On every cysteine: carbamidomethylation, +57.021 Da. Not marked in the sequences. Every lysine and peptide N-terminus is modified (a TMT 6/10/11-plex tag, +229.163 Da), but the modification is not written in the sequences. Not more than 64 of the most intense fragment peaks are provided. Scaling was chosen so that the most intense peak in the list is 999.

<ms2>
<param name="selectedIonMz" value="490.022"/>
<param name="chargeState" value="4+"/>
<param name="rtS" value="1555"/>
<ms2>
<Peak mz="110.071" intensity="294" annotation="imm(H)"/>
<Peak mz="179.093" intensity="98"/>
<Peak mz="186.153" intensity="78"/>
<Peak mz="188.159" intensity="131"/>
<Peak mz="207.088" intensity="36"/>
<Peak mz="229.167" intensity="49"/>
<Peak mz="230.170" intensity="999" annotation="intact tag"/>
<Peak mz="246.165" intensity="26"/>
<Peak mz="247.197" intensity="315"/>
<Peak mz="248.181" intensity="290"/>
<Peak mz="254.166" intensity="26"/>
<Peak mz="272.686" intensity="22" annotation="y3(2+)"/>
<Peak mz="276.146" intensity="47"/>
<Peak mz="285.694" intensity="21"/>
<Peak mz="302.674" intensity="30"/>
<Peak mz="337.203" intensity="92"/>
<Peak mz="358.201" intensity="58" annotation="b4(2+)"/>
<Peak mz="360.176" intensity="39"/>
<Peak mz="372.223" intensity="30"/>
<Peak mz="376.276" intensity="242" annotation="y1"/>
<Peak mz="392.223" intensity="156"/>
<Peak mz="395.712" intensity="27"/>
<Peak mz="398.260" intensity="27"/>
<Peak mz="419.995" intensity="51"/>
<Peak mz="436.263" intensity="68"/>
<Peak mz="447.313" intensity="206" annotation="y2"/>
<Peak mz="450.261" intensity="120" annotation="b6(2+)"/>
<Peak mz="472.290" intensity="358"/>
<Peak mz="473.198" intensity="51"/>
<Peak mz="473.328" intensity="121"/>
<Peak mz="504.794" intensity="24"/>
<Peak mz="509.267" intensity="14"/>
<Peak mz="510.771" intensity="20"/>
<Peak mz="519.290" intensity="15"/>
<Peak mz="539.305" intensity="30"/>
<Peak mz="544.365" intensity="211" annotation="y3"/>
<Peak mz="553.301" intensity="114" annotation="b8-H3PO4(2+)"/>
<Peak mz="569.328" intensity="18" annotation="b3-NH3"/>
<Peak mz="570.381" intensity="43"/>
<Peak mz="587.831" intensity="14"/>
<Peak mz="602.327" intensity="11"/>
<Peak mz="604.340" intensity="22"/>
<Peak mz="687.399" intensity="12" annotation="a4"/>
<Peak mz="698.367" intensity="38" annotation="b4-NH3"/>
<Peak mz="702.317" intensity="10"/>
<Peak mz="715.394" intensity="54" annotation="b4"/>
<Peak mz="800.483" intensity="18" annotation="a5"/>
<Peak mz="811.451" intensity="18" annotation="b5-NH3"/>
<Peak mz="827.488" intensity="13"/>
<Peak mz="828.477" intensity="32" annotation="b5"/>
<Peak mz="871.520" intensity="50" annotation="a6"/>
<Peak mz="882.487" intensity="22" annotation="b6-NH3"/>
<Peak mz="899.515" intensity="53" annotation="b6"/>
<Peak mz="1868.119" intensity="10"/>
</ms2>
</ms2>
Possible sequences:
1. ERAELAHS(ph)PLPAK, secure, 99%
Modifications: phosphorylation on S8; Matched intensity: 52%; From protein: Matrix remodeling-associated protein 8 (MXRA8, Q9BRK3); Residues: 416-428; Organism: Homo sapiens; Measured neutral mass: 1956.059 Da

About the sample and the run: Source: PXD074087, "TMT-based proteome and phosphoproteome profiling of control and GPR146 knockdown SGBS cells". The biological material was derived from Homo sapiens. The protein sample was treated with trypsin for digestion. Peptides were fragmented with HCD and the spectra were recorded on Orbitrap Fusion Lumos.